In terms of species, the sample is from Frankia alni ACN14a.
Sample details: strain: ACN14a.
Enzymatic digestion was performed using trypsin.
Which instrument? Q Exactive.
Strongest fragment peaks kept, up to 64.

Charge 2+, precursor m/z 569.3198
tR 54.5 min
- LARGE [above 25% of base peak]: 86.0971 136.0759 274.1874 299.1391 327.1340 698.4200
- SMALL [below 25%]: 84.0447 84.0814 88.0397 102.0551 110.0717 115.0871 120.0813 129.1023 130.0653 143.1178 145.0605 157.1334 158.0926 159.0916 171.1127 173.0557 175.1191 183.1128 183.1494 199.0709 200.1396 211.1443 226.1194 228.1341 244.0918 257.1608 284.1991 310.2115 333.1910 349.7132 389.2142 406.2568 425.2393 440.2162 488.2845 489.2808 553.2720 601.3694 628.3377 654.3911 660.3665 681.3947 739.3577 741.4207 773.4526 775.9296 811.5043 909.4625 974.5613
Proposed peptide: YYLPLVDVR
Conf.: almost certain
Lower-ranked matches: none
PTMs: none; Molecular formula: C55H84N12O14; Theoretical neutral mass: 1136.6230 Da; Explained intensity: 85%; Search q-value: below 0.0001; Organism: Frankia alni; Precursor neutral mass: 1136.625 Da; Residues the ladder does not order: none
Identified fragments:
175.1191,y1
274.1874,y2
389.2142,y3
488.2845,y4
601.3694,y5
698.4200,y6
349.7132,y6++
811.5043,y7
406.2568,y7++
974.5613,y8
327.1340,b2
440.2162,b3
158.0926,y1-NH3
257.1608,y2-NH3
681.3947,y6-NH3
299.1391,a2
183.1494,internal-LP-CO
211.1443,internal-LP
310.2115,internal-PLV
425.2393,internal-PLVD
86.0971,immonium L/I
88.0397,immonium D
136.0759,immonium Y